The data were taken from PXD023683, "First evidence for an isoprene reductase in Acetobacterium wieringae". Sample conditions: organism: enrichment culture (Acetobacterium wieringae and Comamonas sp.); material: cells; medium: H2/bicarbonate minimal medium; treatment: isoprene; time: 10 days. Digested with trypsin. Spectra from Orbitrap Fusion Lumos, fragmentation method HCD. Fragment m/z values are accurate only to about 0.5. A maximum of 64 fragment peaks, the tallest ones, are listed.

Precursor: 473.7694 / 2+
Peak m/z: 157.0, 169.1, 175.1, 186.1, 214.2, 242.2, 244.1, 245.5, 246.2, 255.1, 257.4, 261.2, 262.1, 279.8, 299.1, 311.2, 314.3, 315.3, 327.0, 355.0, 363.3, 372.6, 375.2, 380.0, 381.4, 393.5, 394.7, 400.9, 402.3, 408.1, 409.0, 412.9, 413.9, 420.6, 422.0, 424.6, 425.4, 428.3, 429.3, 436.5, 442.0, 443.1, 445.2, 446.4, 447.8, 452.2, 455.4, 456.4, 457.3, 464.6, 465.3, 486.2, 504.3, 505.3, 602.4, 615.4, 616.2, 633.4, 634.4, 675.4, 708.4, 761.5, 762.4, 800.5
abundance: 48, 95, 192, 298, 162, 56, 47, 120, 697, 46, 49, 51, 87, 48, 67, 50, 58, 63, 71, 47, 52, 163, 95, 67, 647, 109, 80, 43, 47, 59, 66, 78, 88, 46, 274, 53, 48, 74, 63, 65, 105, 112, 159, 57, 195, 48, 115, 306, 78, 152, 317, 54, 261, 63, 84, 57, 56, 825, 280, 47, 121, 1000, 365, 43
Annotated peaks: {"175.1": "y1", "262.1": "y2", "375.2": "y3", "504.3": "y4", "633.4": "y5", "761.5": "y6", "381.4": "y6 2+", "445.2": "y7 2+", "186.1": "b2", "314.3": "b3", "486.2": "y4-H2O", "615.4": "y5-H2O", "169.1": "b2-NH3", "505.3": "y4 M+1", "634.4": "y5 M+1", "762.4": "y6 M+1"}
Best candidate: GKKEELSR
Confidence in the match: 0.99
Also possible: nothing close
PTMs: none | Formula: C39H71N13O14 | Calculated monoisotopic mass: 945.5243 Da | Precursor mass error: -0.1 ppm | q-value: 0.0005 | Precursor neutral mass: 945.524 Da | Residues the ladder does not order: none